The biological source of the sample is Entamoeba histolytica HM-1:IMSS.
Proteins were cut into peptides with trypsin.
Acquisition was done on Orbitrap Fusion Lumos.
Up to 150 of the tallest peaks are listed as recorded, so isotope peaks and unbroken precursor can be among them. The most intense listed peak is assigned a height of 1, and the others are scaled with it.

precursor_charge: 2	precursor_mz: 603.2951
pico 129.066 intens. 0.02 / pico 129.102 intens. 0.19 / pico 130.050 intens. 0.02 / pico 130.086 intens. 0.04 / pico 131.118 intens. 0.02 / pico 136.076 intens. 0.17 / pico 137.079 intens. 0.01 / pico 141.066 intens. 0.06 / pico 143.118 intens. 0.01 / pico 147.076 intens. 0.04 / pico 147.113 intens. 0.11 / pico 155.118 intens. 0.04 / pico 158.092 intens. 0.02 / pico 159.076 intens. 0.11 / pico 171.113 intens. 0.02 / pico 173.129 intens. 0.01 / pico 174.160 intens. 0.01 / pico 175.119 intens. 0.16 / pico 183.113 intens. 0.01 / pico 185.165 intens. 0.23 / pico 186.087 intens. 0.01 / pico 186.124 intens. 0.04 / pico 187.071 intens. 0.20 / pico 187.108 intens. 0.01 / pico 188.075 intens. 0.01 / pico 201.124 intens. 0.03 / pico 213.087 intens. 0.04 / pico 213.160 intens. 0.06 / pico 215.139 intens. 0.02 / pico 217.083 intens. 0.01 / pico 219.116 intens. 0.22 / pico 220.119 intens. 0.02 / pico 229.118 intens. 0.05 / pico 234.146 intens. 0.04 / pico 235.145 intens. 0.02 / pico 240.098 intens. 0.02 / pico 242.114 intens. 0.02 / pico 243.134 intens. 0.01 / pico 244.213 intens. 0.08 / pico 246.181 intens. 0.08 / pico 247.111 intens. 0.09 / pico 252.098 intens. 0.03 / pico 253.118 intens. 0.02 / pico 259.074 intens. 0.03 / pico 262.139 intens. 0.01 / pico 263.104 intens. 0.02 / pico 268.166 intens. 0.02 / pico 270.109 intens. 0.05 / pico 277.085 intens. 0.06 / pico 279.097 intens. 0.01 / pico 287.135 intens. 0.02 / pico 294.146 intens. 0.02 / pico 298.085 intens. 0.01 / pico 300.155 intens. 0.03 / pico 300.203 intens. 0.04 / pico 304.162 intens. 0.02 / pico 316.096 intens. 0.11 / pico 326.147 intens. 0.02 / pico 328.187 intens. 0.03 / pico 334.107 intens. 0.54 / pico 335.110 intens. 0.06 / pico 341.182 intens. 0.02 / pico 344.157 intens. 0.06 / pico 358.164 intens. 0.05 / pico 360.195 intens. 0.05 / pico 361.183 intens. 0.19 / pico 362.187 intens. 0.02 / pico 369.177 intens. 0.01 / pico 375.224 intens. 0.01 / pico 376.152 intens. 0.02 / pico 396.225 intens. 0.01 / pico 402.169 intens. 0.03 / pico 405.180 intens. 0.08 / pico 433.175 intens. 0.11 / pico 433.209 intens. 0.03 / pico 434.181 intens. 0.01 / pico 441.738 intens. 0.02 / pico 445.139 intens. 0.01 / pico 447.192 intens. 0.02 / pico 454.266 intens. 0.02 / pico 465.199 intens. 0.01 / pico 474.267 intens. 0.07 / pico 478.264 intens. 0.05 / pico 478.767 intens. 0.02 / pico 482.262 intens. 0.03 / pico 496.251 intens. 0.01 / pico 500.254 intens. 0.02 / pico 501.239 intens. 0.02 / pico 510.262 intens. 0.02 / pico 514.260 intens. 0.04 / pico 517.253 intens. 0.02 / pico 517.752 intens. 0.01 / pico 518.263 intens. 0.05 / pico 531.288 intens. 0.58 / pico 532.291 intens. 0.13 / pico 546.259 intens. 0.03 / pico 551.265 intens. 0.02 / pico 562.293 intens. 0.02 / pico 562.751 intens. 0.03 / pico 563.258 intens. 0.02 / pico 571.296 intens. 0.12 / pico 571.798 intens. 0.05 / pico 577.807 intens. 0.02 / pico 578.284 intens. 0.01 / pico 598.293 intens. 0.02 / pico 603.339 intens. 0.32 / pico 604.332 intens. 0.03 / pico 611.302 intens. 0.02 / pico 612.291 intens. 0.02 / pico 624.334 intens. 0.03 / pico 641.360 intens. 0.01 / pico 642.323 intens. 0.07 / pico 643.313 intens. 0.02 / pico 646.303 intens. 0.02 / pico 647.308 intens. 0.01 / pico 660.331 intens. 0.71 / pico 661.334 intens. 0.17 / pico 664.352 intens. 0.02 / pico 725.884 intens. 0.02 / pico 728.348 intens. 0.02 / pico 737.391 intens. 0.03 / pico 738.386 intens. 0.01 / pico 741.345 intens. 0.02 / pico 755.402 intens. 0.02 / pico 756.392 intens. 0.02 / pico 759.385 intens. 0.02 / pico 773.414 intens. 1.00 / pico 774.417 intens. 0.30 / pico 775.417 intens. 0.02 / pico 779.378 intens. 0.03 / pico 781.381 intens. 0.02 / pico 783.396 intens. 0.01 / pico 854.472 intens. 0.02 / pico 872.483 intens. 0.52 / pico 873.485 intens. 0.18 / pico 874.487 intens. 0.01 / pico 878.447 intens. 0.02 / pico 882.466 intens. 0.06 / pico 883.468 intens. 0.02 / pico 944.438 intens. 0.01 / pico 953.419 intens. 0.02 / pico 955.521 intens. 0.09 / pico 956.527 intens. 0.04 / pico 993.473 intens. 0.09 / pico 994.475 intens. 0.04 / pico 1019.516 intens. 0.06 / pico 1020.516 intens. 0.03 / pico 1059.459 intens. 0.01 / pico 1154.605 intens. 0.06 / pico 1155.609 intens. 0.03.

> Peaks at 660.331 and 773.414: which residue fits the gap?
Gap of 113.083 observed, consistent with residue mass 113.084 for leucine or isoleucine (L/I).

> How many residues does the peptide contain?
The peptide has 11 residues.

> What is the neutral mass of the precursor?
(m/z − 1.00728) × 2 = 1204.576 Da.

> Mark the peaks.
mz,ion
175.12,y1 +R
304.16,y2 +E
361.18,y3 +G
474.27,y4 +I
531.29,y5 +G
660.33,y6 +E
773.41,y7 +L
872.48,y8 +V
1019.52,y9 +M(+15.99)
510.26,y9^2+
187.07,b2 +GE
334.11,b3 +M(+15.99)
433.18,b4 +V
546.26,b5 +L
158.09,y1-NH3
287.14,y2-NH3
344.16,y3-NH3
514.26,y5-NH3
642.32,y6-H2O
755.40,y7-H2O
756.39,y7-NH3
854.47,y8-H2O
955.52,y9-CH4SO
478.26,y9-CH4SO^2+
270.11,b3-CH4SO
316.10,b3-H2O
369.18,b4-CH4SO
482.26,b5-CH4SO
611.30,b6-CH4SO
159.08,a2
405.18,a4
518.26,a5
571.30,precursor-CH4SO^2+
143.12,int GI-CO
171.11,int GI
185.17,int VL-CO
213.16,int VL
215.14,int LE-CO
219.12,int M(+15.99)V-CO
243.13,int LE
247.11,int M(+15.99)V
259.07,int EM(+15.99)-H2O
277.09,int EM(+15.99)
300.16,int LEG
360.20,int M(+15.99)VL
376.15,int EM(+15.99)V
188.08,b2 iso1
220.12,int M(+15.99)V-CO iso1
335.11,b3 iso1
362.19,y3 iso1
434.18,b4 iso1
478.77,y9-CH4SO^2+ iso1
532.29,y5 iso1
571.80,precursor-CH4SO^2+ iso1
661.33,y6 iso1
774.42,y7 iso1
775.42,y7 iso2
873.49,y8 iso1
874.49,y8 iso2
956.53,y9-CH4SO iso1
1020.52,y9 iso1

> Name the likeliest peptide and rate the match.
GEM(+15.99)VLEGIGER - 0.99

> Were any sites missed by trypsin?
No.

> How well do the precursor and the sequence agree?
-0.1 ppm, based on a calculated m/z of 603.2952.